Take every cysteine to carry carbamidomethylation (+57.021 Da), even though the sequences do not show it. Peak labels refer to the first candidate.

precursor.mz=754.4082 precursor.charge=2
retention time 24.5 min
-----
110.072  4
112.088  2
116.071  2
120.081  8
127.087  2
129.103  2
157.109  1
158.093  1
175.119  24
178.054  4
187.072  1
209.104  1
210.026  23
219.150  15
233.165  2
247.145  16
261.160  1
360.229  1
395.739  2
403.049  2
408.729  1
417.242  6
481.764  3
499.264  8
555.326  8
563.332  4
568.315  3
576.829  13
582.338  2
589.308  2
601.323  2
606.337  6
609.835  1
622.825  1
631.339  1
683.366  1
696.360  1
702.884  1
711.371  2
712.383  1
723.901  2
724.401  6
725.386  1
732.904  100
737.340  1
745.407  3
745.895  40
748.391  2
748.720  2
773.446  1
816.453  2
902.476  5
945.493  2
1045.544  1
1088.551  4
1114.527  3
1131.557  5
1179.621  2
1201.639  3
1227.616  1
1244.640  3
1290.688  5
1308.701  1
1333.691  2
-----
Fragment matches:
- y1 +R, 175.119
- y4 +PYK(+43.01), 606.337
- y7²⁺ +EAR, 481.764
- y10²⁺ +LGE, 631.339
- b2 +VF, 247.145
- b3 +L, 360.229
- b8, 902.476
- b11 +PYK(+43.01), 1333.691
- y1-H2O, 157.109
- y1-NH3, 158.093
- y4-NH3, 589.308
- y6-NH3, 816.453
- y6-NH3²⁺, 408.729
- y7-NH3, 945.493
- y9-NH3, 1131.557
- y10-NH3, 1244.640
- y10-NH3²⁺, 622.825
- y11-NH3²⁺, 696.360
- a2, 219.150
- precursor-H2O²⁺, 745.407
- precursor-NH3²⁺, 745.895
- imm. R-NH3, 112.088
- imm. F, 120.081
Best hit: VFLGEEARPYK(+43.01)R (prob. 0.85) or something else (prob. 0.15)
PTMs: carbamylation on K11
Chemical formula: C68H106N20O19
Calculated monoisotopic mass: 1506.7943 Da
Precursor error: +5.0 ppm
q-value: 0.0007
Taxon: Candidatus Nitrospira
Neutral mass: 1506.802 Da
Stretches of unproven order: V1-F2, G4-E5, E6-R8, P9-K11

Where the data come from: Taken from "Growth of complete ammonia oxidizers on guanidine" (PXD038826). The sample originates from Candidatus Nitrospira inopinata. The digesting enzyme was trypsin. For these measurements the instrument was Q Exactive HF and fragmentation was done by HCD.